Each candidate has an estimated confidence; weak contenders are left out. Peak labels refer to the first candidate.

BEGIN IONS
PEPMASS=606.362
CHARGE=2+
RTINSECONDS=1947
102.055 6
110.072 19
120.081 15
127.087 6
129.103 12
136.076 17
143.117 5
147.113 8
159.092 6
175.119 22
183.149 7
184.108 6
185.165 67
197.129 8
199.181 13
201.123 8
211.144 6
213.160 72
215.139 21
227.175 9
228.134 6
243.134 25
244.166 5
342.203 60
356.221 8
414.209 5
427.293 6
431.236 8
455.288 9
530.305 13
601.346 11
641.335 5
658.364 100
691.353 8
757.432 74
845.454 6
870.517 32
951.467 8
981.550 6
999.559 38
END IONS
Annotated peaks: 175.12 -> y1, 431.24 -> y3, 530.31 -> y4, 601.35 -> y5, 658.36 -> y6, 757.43 -> y7, 870.52 -> y8, 999.56 -> y9, 213.16 -> b2, 342.20 -> b3, 455.29 -> b4, 414.21 -> y3-NH3, 641.34 -> y6-NH3, 981.55 -> y9-H2O, 185.17 -> a2, 427.29 -> a4, 215.14 -> LE-CO internal, 228.13 -> VQ internal, 243.13 -> LE internal, 356.22 -> LEI internal, 102.06 -> immonium E
Assignment: VLEIVGAVQQR
Posterior probability: 0.99
Not ruled out: none
Chemical formula: C53H94N16O16
Backbone bonds with an ion: 8 of 10
Precursor neutral mass: 1210.709 Da

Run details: The protein sample was treated with trypsin for digestion. Instrument | Q Exactive.